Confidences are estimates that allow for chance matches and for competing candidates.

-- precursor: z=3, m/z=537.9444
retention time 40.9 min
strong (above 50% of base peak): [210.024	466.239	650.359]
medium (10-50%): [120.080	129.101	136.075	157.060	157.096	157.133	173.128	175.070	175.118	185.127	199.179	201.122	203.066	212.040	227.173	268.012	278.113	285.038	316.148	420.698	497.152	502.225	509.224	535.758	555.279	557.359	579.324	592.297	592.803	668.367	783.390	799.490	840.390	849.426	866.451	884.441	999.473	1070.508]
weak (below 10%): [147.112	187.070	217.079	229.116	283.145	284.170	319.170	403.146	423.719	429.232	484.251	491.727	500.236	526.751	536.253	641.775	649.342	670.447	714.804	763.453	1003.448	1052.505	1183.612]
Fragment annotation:
y1 147.11
y2 284.17
y4 484.25
y5 555.28
y6 668.37
y7 783.39
y8 884.44
y9 999.47
y9++ 500.24
y10 1070.51
y10++ 535.76
y11++ 592.30
b2 203.07
b3 316.15
b4 429.23
y1-H2O 129.10
y4-H2O 466.24
y6-H2O 650.36
y9-NH3++ 491.73
y10-H2O 1052.51
y10-H2O++ 526.75
a2 175.07
internal-LA-CO 157.13
internal-LA 185.13
internal-AD 187.07
internal-LL-CO 199.18
internal-DL-CO 201.12
internal-DT 217.08
internal-LL 227.17
internal-DL 229.12
internal-ADTD 403.15
y11++ isotope 592.80
Putative IDs: {"SDLLLADTDLAEAHK": 0.99}
Chemical formula: C69H114N18O26 | Monoisotopic mass: 1610.8152 Da | Precursor error: -2.4 ppm | Matched intensity: 50% | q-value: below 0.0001 | Species: Caenorhabditis elegans | Measured neutral mass: 1610.811 Da | Order not fixed by the main ion series: S1-D2, E12-A13

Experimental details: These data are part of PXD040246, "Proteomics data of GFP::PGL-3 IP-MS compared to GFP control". Sample: Caenorhabditis elegans. Experimental condition: material: embryos; treatment: heat stress (26 °C); extract: GFP-Trap immunoprecipitation. The peptides result from digestion with trypsin. The fragmentation method was HCD, and the measurements were made on Orbitrap Exploris 480.